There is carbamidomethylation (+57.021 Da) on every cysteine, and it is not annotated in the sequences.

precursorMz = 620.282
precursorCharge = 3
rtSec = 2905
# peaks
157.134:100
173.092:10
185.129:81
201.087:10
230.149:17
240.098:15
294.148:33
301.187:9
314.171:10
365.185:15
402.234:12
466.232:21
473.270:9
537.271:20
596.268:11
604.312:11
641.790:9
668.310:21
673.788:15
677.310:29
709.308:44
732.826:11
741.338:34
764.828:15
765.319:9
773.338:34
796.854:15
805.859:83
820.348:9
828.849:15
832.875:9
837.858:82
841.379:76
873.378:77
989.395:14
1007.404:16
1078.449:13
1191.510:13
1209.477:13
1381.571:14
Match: LAEQAERYDDMATAM(+15.99)K (99%)
Molecular formula: C76H123N21O29S2
Calculated mass: 1857.8237 Da
Bonds covered: 10 of 15
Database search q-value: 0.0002
Observed mass: 1857.824 Da
Interpreted peaks:
157.134	a2
173.092	int. AT
185.129	b2
201.087	int. AE
230.149	y2-CH4SO
294.148	y2
301.187	y3-CH4SO
314.171	b3
365.185	y3
402.234	y4-CH4SO
466.232	y4
473.270	y5-CH4SO
537.271	y5
596.268	b10++
604.312	y6-CH4SO
641.790	y11-CH4SO++
668.310	y6
673.788	y11++
677.310	y12-CH4SO++
709.308	y12++
741.338	y13-CH4SO++
764.828	y13-NH3++
773.338	y13++
805.859	y14-CH4SO++
828.849	y14-H2O++
837.858	y14++
841.379	y15-CH4SO++
873.378	y15++

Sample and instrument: Organisms in this study: Ramazzottius varieornatus and Hypsibius exemplaris. Sample conditions: material: storage cells; treatment: starved 48 h. Enzyme used for proteolysis: trypsin. The peptide ions were fragmented by HCD; the mass spectrometer was Orbitrap Exploris 480.